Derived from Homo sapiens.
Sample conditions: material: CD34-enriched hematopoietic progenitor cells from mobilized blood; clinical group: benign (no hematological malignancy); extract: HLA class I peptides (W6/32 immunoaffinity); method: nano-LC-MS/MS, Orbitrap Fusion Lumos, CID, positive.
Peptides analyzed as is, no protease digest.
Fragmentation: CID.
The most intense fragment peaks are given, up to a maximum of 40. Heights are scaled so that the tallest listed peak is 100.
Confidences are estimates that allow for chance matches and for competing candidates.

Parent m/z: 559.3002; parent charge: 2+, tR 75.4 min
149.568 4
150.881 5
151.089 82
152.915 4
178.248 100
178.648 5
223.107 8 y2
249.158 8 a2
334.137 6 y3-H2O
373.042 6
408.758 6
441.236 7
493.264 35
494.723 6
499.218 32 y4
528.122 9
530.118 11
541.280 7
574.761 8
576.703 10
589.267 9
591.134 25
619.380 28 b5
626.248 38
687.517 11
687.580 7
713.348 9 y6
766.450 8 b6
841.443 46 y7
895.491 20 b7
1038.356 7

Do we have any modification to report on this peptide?
No.

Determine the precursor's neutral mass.
1116.586 Da [(m/z − 1.00728) × 2].

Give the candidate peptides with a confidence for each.
#1 LYKTIFEGF | near certain, 99%